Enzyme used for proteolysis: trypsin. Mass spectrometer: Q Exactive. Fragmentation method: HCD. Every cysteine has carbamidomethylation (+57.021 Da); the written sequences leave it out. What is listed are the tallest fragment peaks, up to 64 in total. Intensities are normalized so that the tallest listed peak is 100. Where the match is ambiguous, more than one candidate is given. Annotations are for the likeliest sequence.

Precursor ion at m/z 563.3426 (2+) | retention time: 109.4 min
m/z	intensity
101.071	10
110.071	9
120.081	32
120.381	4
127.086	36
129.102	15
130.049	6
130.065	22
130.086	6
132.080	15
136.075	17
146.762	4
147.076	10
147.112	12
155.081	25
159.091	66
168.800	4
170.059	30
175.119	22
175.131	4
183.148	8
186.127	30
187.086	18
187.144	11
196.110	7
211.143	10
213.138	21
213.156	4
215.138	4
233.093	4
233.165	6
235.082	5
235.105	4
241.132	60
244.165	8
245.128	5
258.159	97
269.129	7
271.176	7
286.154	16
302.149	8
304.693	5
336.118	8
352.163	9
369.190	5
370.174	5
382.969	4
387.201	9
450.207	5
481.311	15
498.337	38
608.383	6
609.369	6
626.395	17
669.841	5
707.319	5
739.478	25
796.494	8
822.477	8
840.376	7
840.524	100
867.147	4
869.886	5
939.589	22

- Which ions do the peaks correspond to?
  y1 +R (175.119), y4 +PIL (498.337), y5 +Q (626.395), y6 +L (739.478), y7 +T (840.524), y8 +V (939.589), b2 +WV (286.154), b3 +T (387.201), y2-NH3 (271.176), y4-NH3 (481.311), y5-NH3 (609.369), b3-H2O (369.190), a2 (258.159), PI-CO internal (183.148), TL-CO internal (187.144), PI internal (211.143), TL internal (215.138), immonium Q (101.071), immonium W (159.091)

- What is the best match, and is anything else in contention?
  WVTLQPILR
Confidence in the match: confident, 99%
Also possible: none

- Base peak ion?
  Assignment for m/z 840.524: y7, i.e. the last 7 residues (TLQPILR), charge 1+.